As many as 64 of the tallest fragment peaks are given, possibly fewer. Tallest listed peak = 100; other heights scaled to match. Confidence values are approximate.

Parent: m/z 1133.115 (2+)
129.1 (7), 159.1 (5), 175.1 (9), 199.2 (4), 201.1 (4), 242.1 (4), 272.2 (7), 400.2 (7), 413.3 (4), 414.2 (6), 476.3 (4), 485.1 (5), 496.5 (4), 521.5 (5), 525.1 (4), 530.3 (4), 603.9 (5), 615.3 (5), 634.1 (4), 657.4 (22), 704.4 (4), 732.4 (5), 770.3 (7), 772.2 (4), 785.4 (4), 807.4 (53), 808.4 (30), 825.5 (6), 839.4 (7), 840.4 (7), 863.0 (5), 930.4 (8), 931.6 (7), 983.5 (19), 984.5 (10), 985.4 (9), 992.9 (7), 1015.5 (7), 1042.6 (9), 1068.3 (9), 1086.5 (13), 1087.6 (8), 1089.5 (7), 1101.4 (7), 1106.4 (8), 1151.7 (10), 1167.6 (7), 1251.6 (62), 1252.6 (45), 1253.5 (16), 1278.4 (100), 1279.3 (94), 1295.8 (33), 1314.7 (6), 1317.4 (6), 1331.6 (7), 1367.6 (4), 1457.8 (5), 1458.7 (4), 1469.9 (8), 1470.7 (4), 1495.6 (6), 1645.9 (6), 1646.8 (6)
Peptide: TVAQIKEGATVAIPNDPTNLGR (0.90)
Mods: none; Theoretical neutral mass: 2264.2125 Da; Cleavages seen: 11 of 21; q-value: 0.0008; Residues the ladder does not order: T1-V2, I5-E7, G8-A9, A12-I13, P14-N15, P17-G21
Peak annotations: 175.1 [y1] | 201.1 [b2] | 272.2 [b3] | 400.2 [b4] | 634.1 [y12 2+] | 657.4 [y6] | 770.3 [b7] | 772.2 [y7] | 983.5 [y9] | 984.5 [y9 M+1] | 1151.7 [b12-H2O] | 1167.6 [y11] | 1367.6 [y13]

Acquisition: The enzyme used for digestion was trypsin. Acquisition: HCD on Orbitrap Fusion. Fragment m/z values are accurate only to about 0.5.